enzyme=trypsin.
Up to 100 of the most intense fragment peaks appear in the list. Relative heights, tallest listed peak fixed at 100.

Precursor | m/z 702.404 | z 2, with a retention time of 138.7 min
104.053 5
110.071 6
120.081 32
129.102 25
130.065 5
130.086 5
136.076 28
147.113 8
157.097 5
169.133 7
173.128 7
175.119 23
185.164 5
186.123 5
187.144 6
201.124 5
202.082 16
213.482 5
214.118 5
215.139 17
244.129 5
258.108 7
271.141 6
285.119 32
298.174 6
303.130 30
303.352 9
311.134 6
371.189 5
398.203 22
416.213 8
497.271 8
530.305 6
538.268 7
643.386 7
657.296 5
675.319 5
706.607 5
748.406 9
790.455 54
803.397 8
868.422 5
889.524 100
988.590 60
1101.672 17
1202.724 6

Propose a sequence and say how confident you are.
SNTIVVFINQIR, very strong

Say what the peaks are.
120.081 [imm(F)], 175.119 [y1], 187.144 [internal TI-CO], 202.082 [b2], 215.139 [internal TI], 285.119 [b3-H2O], 303.130 [b3], 398.203 [b4-H2O], 416.213 [b4], 497.271 [b5-H2O], 530.305 [y4], 643.386 [y5], 790.455 [y6], 889.524 [y7], 988.590 [y8], 1101.672 [y9], 1202.724 [y10]

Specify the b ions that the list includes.
b2, b3 and b4.

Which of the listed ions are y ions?
y1, y4, y5, y6, y7, y8, y9 and y10.